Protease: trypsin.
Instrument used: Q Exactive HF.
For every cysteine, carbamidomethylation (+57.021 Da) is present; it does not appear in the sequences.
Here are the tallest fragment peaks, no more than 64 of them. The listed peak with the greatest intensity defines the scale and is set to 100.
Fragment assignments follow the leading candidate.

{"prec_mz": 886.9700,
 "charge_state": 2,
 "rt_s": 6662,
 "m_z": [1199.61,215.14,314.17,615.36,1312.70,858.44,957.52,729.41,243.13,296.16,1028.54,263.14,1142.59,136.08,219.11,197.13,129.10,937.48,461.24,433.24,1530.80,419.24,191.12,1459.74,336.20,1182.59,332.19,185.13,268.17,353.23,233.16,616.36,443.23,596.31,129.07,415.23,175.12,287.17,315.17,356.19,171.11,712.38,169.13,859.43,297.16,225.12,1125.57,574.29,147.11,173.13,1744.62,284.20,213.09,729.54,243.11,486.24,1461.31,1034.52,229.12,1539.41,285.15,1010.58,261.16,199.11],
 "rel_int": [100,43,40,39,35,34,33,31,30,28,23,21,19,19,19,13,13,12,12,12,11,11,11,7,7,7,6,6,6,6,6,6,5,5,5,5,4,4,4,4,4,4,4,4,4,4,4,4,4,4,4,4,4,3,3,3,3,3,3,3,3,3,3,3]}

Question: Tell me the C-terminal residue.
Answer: Phenylalanine (F)

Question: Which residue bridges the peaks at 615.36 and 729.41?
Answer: The gap equals 114.05 and corresponds to asparagine (N), which has a residue mass of 114.04.

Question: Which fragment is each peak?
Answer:
263.14,y2
419.24,y3
615.36,y5
729.41,y6
858.44,y7
957.52,y8
1028.54,y9
1142.59,y10
1199.61,y11
1312.70,y12
1459.74,y13
1530.80,y14
243.13,b2
314.17,b3
461.24,b4
712.38,y6-NH3
1125.57,y10-NH3
1182.59,y11-NH3
225.12,b2-H2O
296.16,b3-H2O
443.23,b4-H2O
215.14,a2
433.24,a4
169.13,int. PV-CO
171.11,int. LG
185.13,int. IA
191.12,int. AF-CO
197.13,int. PV
219.11,int. AF
229.12,int. VE
233.16,int. FL-CO
243.11,int. GNA
261.16,int. FL
285.15,int. LGN
332.19,int. IAF
353.23,int. PVR
356.19,int. LGNA
297.16,b3-H2O M+1
315.17,b3 M+1
616.36,y5 M+1
859.43,y7 M+1

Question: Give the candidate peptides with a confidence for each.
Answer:
* EIAFLGNAVENPVRPF | 0.99

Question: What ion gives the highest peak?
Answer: Ion: y11. m/z: 1199.61. Corresponds to the last 11 residues (GNAVENPVRPF), charge 1+.

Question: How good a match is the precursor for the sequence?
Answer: The m/z calculates to 886.9701, so the error is -0.2 ppm.

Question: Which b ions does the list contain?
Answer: b2, b3 and b4.